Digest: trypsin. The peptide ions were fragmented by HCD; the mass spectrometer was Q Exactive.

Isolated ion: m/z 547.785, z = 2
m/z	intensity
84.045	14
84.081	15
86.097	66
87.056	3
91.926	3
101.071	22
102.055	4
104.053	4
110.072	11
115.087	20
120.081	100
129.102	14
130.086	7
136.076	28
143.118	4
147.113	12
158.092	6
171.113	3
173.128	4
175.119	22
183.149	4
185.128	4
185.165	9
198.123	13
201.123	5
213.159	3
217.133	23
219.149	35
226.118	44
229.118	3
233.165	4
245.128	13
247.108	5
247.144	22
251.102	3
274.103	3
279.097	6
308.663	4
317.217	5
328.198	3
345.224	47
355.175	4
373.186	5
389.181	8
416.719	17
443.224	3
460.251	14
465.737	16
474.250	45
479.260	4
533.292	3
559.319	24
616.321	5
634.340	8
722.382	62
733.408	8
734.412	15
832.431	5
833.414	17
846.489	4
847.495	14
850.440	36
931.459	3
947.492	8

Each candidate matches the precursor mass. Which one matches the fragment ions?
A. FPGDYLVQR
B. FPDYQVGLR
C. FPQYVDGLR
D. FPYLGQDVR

Answer: C
b and y ions matched: 5 for A, 6 for B, 10 for C and 5 for D.

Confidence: almost certain, 99%
Ions assigned:
84.045  immonium Q-NH3
86.097  immonium L/I
101.071  immonium Q
120.081  immonium F
136.076  immonium Y
143.118  internal-GL-CO
158.092  y1-NH3
171.113  internal-GL
175.119  y1
198.123  internal-PQ-CO
217.133  a2
226.118  internal-PQ
245.128  b2
328.198  y3-NH3
345.224  y3
355.175  b3-H2O
373.186  b3
389.181  internal-PQY
416.719  y7-H2O^2
443.224  y4-NH3
460.251  y4
465.737  y8-NH3^2
474.250  y8^2
559.319  y5
722.382  y6
832.431  y7-H2O
833.414  y7-NH3
850.440  y7
947.492  y8